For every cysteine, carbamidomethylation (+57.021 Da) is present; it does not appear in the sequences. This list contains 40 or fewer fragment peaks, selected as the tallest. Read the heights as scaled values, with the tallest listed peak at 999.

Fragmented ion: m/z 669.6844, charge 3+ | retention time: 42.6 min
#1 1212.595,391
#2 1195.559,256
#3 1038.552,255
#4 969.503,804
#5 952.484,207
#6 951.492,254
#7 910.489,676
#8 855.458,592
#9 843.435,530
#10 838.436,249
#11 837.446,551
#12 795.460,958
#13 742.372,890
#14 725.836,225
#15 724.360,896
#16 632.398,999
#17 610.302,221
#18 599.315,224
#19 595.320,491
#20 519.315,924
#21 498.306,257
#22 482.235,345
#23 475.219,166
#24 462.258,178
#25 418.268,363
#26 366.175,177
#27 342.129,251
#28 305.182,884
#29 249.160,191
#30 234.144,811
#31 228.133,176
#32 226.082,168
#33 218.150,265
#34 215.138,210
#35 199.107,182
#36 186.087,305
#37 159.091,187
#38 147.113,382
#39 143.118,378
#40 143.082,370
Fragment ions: 147.113 y1, 215.138 int. LT, 218.150 y2, 228.133 int. LN, 305.182 y3, 418.268 y4, 482.235 b4-H2O, 498.306 int. VRIE, 519.315 y5, 595.320 b5-H2O, 632.398 y6, 724.360 b6-H2O, 742.372 b6, 795.460 y7, 837.446 b7-H2O, 838.436 b7-NH3, 855.458 b7, 910.489 y8, 951.492 b8-H2O, 952.484 b8-NH3, 969.503 b8, 1038.552 y9, 1195.559 b10-NH3, 1212.595 b10
What it could be:
- EDVRIELNQDYLTISAK [0.99]
Mods: none
Chemical formula: C87H143N23O31
Precursor error: -0.3 ppm
Explained intensity: 73%
Backbone bonds with an ion: 11 of 16
Source protein: Hsp20/alpha crystallin family protein (HMP0721_1947, E6MIW2)
Position in protein: 57-73
Neutral mass: 2006.031 Da

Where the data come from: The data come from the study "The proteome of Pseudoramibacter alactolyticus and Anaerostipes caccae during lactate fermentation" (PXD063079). The study's record names Anaerostipes caccae and Pseudoramibacter alactolyticus. Sample details: material: cells; time: mid-exponential phase. The proteins underwent trypsin digestion. Fragment spectra were generated by HCD and measured on Q Exactive.